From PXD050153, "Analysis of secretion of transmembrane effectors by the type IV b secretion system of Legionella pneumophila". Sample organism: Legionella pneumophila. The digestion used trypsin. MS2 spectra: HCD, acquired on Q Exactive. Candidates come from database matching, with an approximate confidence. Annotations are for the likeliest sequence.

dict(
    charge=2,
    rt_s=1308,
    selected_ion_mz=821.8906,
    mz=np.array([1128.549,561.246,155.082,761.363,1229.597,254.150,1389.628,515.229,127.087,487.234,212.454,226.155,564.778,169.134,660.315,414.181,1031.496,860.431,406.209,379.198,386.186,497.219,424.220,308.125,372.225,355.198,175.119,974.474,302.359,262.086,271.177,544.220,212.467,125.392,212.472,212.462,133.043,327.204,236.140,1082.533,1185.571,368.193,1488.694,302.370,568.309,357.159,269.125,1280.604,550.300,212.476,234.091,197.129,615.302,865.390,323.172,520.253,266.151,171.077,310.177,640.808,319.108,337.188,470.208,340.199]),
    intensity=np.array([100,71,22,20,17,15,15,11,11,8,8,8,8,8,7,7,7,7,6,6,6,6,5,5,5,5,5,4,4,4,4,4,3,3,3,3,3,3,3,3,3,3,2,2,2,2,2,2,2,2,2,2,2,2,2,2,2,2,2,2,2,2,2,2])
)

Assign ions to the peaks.
a2+	127.09
imm(C(cam))	133.04
b2+	155.08
PV-CO internal	169.13
y1+	175.12
PV internal	197.13
a3+	226.16
C[+57.0215]T-CO internal	234.09
b3-H2O+	236.14
b3+	254.15
C[+57.0215]T internal	262.09
PGN internal	269.13
PVC[+57.0215] internal	357.16
PGNV internal	368.19
a4+	386.19
b4+	414.18
a5+	487.23
b5-H2O+	497.22
b5+	515.23
y4-NH3+	544.22
y4+	561.25
y10++	564.78
PGNVTV internal	568.31
y11++	615.30
y5+	660.32
y6+	761.36
y7+	860.43
b9-NH3+	865.39
y8+	974.47
y9+	1031.50
b11+	1082.53
y10+	1128.55
y11+	1229.60
y12+	1389.63
y13+	1488.69

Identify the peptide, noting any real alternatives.
GPVC[+57.0215]TPGNVTVPC[+57.0215]ER, almost certain

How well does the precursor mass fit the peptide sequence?
The computed m/z is 821.8874; the error is therefore +3.9 ppm.